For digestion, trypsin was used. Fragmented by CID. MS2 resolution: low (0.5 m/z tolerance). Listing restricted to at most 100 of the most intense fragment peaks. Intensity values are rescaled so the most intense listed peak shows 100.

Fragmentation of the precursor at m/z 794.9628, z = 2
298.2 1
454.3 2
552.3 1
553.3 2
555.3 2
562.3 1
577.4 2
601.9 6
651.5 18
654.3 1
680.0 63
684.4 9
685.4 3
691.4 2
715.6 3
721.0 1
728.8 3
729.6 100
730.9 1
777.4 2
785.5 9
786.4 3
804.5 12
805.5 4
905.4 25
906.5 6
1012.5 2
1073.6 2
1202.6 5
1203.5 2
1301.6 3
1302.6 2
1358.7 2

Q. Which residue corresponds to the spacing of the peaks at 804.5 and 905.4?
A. The gap amounts to 100.9; the matching residue is threonine (T) at residue mass 101.0.

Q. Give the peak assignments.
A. b3 577.4 | y7 684.4 | y7+i 685.4 | y8 785.5 | b5 804.5 | b5+i 805.5 | b6 905.4 | b6+i 906.5 | b8 1073.6 | b9 1202.6 | b9+i 1203.5 | b10 1301.6 | b10+i 1302.6 | b11 1358.7

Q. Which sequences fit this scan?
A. [TMT6plex]-TFVNITPAEVGVL (prob. 99%)

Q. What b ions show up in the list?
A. b3, b5, b6, b8, b9, b10 and b11.

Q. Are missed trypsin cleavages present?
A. None present.

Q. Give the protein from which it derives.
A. Profilin-1 (PFN1, P07737), residues 39 to 51.

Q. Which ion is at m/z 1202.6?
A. It is b9 at m/z 1202.6: the first 9 residues (TFVNITPAE), charge 1+.